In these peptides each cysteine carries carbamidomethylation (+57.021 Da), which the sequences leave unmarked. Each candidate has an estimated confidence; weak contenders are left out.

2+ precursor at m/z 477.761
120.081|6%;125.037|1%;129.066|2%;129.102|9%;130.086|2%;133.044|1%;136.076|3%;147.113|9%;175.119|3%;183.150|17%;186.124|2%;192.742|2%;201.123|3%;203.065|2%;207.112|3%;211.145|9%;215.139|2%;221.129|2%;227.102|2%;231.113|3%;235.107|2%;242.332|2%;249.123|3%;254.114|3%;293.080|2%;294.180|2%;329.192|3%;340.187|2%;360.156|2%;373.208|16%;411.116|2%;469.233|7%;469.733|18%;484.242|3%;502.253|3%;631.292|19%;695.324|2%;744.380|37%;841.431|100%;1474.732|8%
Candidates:
#1 LPLEEPEK - 99%
Modifications: none; Calculated mass: 953.5070 Da; Share of listed intensity explained: 72%; Bonds covered: 6 of 7; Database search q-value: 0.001; Source protein: LOW QUALITY PROTEIN: zinc finger protein 800-like (LOC113506418, A0A7E5WXN9); Residues: 887-894; Species: Trichoplusia ni
Identified fragments: y1-H2O = 129.102 | y1-NH3 = 130.086 | y1 = 147.113 | a2 = 183.150 | b2 = 211.145 | internal EP = 227.102 | internal PLE = 340.187 | y3 = 373.208 | y4-H2O = 484.242 | y4 = 502.253 | y5 = 631.292 | internal PLEEPE = 695.324 | y6 = 744.380 | y7 = 841.431

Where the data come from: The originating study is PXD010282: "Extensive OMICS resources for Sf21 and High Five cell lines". The study's record names Spodoptera frugiperda and Trichoplusia ni. Sample details: strain: High Five; material: cells; extract: tryptic peptides, high pH reversed-phase prefractionated; method: MaxQuant Andromeda peak list, HCD FTMS. The peptides come from proteins digested with trypsin. Charge deconvolution was applied to those fragments whose charge was readable.